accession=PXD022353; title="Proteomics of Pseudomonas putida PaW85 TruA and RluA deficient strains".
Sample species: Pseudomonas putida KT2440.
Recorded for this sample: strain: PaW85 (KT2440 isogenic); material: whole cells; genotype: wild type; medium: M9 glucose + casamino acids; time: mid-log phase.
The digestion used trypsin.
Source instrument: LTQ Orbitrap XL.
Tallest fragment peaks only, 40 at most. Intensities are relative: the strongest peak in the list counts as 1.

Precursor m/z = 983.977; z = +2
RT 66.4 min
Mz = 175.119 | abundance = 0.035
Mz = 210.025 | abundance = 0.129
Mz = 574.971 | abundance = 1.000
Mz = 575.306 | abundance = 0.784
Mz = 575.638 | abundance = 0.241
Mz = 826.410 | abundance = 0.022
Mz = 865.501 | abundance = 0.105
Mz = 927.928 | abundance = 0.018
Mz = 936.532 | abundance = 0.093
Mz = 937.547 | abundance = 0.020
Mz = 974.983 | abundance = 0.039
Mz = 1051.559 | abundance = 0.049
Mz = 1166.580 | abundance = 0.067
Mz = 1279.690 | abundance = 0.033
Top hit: LSDNEELDDAPASAHVKR
Estimated probability: 90%
Mods: none | Molecular formula: C81H131N25O32 | Monoisotopic mass: 1965.9392 Da | Matched intensity: 17% | Backbone bonds with an ion: 7 of 17 | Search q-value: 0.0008 | Source protein: Dyp-type peroxidase family protein (PP_3248, Q88HV5) | Position in protein: 183-200 | Observed mass: 1965.939 Da
What each peak is: y1 = 175.119, y15^2+ = 826.410, y8 = 865.501, y9 = 936.532, p-H2O^2+ = 974.983, y10 = 1051.559, y11 = 1166.580, y12 = 1279.690